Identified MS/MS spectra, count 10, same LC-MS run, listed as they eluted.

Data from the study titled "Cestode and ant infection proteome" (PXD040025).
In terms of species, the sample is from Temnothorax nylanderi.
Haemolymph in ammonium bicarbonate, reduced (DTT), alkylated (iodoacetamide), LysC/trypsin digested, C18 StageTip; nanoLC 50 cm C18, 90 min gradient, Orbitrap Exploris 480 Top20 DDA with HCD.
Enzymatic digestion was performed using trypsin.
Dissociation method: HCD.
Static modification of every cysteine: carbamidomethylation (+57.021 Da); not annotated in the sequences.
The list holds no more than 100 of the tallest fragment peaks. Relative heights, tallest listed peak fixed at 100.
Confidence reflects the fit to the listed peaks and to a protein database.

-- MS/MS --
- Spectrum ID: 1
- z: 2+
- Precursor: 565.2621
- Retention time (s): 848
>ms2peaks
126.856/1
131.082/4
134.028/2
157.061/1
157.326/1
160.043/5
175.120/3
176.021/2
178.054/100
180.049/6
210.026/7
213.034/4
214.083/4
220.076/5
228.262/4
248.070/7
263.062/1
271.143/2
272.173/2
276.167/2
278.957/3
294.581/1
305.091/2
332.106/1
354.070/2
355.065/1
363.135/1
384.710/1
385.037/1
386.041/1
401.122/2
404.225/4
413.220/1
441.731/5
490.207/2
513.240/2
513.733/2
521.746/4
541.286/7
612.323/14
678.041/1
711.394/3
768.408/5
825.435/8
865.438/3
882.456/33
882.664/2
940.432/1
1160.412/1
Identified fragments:
ion	m/z
y1+	175.120
a2+	220.076
b2+	248.070
internal GGGV	271.143
y2+	276.167
b3+	305.091
y7++	384.710
b5-H2O+	401.122
y3+	404.225
y8++	413.220
y9++	441.731
y10++	521.746
y4+	541.286
y5+	612.323
y6+	711.394
y7+	768.408
y8+	825.435
y9+	882.456
Likeliest peptide: SCGGGVAHQTR, probability 99%
Precursor neutral mass: 1128.510 Da

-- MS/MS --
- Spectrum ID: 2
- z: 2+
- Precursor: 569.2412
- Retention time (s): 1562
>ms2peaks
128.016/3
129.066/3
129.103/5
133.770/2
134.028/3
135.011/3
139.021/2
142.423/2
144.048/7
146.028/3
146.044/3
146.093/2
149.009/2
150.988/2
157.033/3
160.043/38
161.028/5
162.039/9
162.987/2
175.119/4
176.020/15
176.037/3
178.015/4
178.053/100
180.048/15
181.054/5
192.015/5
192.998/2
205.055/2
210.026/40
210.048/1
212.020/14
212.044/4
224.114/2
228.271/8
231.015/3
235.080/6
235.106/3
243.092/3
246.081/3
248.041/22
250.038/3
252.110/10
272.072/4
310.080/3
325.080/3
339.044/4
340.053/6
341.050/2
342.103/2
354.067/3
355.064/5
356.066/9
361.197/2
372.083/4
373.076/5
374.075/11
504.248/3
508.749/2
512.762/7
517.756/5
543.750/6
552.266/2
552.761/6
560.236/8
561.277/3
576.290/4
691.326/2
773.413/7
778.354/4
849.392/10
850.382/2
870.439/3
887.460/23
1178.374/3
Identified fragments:
ion	m/z
y1+	175.119
b2-NH3+	272.072
y2+	361.197
prec-H2O++	560.236
y4+	576.290
y5+	691.326
y6+	778.354
y7+	849.392
Likeliest peptide: QCASDQSWR, probability 90%
Precursor neutral mass: 1136.468 Da

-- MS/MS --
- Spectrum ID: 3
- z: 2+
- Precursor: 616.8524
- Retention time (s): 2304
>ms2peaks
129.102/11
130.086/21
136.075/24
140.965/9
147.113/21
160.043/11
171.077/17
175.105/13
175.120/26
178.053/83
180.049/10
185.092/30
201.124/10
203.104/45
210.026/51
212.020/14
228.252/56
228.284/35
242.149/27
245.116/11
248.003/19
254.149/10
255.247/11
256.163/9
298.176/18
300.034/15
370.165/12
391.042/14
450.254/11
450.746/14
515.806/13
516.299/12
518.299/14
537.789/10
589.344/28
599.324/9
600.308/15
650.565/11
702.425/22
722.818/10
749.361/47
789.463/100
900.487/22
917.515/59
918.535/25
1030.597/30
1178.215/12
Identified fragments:
ion	m/z
a2+	175.105
y1+	175.120
b2-H2O+	185.092
internal SL	201.124
b2+	203.104
internal LQ	242.149
b3-H2O+	298.176
y8-H2O++	450.254
y8-NH3++	450.746
y9++	515.806
y4+	518.299
y5+	589.344
y6+	702.425
y7+	789.463
y8-NH3+	900.487
y8+	917.515
y9+	1030.597
Likeliest peptide: TTLQSLANTKR, probability 99%
Precursor neutral mass: 1231.690 Da

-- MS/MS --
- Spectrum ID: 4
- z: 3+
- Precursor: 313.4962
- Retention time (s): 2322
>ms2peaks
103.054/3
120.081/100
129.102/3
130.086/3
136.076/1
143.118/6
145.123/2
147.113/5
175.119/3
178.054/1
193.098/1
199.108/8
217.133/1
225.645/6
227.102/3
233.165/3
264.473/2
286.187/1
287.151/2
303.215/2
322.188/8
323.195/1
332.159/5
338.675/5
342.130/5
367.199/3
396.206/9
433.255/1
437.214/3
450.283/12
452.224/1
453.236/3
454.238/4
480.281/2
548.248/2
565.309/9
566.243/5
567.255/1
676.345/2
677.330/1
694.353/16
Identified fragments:
ion	m/z
F immonium	120.081
y1-H2O+	129.102
y1-NH3+	130.086
y1+	147.113
internal PE-CO	199.108
a2+	217.133
y3++	225.645
internal PE	227.102
y6+++	264.473
y2-NH3+	286.187
y2+	303.215
y5-H2O++	338.675
internal PED	342.130
y6++	396.206
y3-NH3+	433.255
y3+	450.283
internal EDFR	548.248
y4+	565.309
y5-H2O+	676.345
y5-NH3+	677.330
y5+	694.353
Likeliest peptide: FPEDFRK, probability 99%
Precursor neutral mass: 937.467 Da

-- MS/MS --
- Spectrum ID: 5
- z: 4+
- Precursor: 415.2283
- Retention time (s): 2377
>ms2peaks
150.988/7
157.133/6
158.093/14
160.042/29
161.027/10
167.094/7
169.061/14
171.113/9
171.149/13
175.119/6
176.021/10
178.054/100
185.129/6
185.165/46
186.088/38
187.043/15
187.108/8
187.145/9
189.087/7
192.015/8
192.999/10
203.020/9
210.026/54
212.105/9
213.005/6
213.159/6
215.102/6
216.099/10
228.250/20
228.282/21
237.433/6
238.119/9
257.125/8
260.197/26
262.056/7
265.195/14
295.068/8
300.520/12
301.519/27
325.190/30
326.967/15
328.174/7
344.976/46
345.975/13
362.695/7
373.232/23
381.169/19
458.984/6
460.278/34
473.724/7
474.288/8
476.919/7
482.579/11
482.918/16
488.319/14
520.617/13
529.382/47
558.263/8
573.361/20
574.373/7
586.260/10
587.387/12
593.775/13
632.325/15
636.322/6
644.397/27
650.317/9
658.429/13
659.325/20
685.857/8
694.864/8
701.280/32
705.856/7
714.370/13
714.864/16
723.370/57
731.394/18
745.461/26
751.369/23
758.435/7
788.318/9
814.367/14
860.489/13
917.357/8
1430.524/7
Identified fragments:
ion	m/z
a2+	185.165
b2+	213.159
y2+	260.197
y4++	265.195
internal GNR	328.174
y6++	373.232
y12+++	482.579
y4+	529.382
y5+	658.429
y11-H2O++	685.857
y11++	694.864
y12-H2O++	714.370
y12-NH3++	714.864
y12++	723.370
y6+	745.461
y7+	860.489
Likeliest peptide: VLGNREEDSEIRIK, probability 99%
Precursor neutral mass: 1656.884 Da

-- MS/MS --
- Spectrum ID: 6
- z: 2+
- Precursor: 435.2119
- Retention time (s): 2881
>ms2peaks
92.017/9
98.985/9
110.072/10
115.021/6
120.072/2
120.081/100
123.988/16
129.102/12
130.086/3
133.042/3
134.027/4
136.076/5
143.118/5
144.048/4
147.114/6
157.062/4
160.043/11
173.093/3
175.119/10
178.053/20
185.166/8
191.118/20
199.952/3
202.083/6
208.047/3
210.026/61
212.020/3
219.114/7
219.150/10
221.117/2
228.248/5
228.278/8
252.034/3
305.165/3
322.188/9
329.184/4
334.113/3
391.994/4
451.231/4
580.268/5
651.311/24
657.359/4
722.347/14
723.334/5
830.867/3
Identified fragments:
ion	m/z
F immonium	120.081
y1+	175.119
a2+	191.118
b2+	219.114
y2-NH3+	305.165
y2+	322.188
y3+	451.231
y4+	580.268
y5+	651.311
y6+	722.347
Likeliest peptide: FAAEEFR, probability 99%
Precursor neutral mass: 868.409 Da

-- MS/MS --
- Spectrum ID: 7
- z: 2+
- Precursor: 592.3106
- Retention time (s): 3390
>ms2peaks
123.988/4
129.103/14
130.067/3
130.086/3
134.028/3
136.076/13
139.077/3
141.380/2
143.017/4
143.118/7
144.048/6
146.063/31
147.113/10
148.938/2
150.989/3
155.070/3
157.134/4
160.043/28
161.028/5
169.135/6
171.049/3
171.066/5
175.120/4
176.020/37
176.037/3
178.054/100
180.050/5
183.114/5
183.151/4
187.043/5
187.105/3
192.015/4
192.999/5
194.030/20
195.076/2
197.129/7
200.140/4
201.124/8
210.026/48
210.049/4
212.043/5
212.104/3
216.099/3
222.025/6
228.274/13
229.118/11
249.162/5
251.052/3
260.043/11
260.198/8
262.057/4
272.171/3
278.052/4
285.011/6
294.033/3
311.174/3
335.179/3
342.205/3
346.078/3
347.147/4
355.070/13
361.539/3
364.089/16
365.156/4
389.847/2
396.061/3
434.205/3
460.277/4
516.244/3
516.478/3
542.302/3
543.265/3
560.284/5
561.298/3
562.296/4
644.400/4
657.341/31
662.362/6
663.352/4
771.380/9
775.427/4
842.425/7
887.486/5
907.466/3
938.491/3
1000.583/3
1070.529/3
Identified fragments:
ion	m/z
y1-H2O+	129.103
y1-NH3+	130.086
y1+	147.113
a2+	201.124
b2+	229.118
y3+	335.179
b3+	342.205
y5-NH3+	543.265
y5+	560.284
y6+	657.341
y7+	771.380
y8+	842.425
y9-NH3+	938.491
y10+	1070.529
Likeliest peptide: IDIANPPQGMK, probability 90%
Precursor neutral mass: 1182.607 Da

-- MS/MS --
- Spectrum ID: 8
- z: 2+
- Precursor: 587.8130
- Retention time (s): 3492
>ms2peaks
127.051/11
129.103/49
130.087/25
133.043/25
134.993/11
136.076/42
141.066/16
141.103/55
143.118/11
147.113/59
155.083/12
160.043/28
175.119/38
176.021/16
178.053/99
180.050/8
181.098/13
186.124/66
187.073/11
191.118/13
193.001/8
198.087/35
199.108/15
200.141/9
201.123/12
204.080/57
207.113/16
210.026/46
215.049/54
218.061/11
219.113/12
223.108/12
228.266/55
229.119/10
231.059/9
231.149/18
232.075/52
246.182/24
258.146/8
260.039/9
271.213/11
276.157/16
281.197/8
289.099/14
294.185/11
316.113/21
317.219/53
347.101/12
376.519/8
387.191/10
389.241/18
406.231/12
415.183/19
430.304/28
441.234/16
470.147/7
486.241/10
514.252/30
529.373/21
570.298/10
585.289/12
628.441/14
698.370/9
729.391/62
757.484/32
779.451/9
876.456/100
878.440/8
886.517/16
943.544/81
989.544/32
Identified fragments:
ion	m/z
y1-H2O+	129.103
y1-NH3+	130.087
C(cam) immonium	133.043
y1+	147.113
a2+	204.080
b2+	232.075
y2+	246.182
b3+	289.099
internal GEE	316.113
y3+	317.219
internal CGE	347.101
internal GEEV	415.183
y4+	430.304
y5+	529.373
y6+	628.441
y7+	757.484
y9+	943.544
Likeliest peptide: ACGEEVVIAVK, probability 99%
From protein: Eukaryotic translation initiation factor 5A (DBV15_00393, A0A4S2JQR0) | Precursor neutral mass: 1173.611 Da

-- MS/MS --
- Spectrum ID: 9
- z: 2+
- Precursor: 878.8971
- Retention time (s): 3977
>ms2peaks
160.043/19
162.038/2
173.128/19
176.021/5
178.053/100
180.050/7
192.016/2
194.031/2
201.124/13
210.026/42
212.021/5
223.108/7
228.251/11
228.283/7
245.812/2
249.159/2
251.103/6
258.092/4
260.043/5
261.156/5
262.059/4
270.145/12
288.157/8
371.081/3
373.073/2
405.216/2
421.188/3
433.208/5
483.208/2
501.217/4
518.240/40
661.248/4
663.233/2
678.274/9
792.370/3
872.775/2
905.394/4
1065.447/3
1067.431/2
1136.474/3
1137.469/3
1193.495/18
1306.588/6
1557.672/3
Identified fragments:
ion	m/z
a2+	173.128
b2+	201.124
y2+	261.156
b3-H2O+	270.145
b3+	288.157
internal YLGA	405.216
y3+	421.188
b4-H2O+	433.208
y4-NH3+	501.217
y4+	518.240
y5-NH3+	661.248
y5+	678.274
y7+	905.394
y8+	1065.447
y9+	1136.474
y9+ iso1	1137.469
y10+	1193.495
y11+	1306.588
Likeliest peptide: TVSYLGACNLCPCNK, probability 99%
Precursor neutral mass: 1755.780 Da

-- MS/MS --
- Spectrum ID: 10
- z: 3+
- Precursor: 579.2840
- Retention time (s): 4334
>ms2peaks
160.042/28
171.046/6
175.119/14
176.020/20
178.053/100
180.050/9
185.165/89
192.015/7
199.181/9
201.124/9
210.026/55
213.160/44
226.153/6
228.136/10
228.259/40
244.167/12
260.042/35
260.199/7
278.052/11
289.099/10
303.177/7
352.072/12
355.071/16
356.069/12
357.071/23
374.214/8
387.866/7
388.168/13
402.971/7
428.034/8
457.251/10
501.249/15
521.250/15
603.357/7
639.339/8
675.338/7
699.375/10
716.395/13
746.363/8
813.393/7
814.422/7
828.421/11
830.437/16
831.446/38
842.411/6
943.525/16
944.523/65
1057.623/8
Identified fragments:
ion	m/z
y1+	175.119
b2+	289.099
y2+	303.177
y3+	374.214
b3+	388.168
y4-CH4SO+	457.251
b4+	501.249
y4+	521.250
y6-CH4SO+	699.375
y7-CH4SO+	828.421
Likeliest peptide: CQVIITEEELM(ox)AQR, probability 90%
Precursor neutral mass: 1734.830 Da